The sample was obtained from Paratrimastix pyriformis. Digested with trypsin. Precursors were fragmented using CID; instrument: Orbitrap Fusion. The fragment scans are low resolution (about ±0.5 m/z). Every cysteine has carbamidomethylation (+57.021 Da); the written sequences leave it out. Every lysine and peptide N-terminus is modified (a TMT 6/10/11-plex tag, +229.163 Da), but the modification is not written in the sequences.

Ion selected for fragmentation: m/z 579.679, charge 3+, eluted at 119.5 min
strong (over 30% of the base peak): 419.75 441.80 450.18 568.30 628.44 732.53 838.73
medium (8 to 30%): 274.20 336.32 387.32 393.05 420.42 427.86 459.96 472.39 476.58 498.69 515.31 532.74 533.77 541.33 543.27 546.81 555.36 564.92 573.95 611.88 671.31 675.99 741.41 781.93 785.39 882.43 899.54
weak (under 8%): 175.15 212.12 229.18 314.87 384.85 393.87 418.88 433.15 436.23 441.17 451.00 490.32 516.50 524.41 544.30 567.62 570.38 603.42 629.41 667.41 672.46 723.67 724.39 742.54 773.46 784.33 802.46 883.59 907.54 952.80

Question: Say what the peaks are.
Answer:
175.15	y1
274.20	y2
387.32	y3
515.31	y4
628.44	y5
314.87	y5++
741.41	y6
838.73	y7
419.75	y7++
472.39	b2
543.27	b3
671.31	b4
336.32	b4++
785.39	b5
899.54	b6
450.18	b6++
498.69	b7++
555.36	b8++
611.88	b9++
675.99	b10++
732.53	b11++
781.93	b12++
882.43	b6-NH3
441.17	b6-H2O++
573.95	precursor-H2O+++
516.50	y4 M+1
544.30	b3 M+1
629.41	y5 M+1
672.46	b4 M+1
742.54	y6 M+1
883.59	b6-NH3 M+1

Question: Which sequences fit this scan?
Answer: EIAQNNPIIQLVR (99%)

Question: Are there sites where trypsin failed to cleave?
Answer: Zero.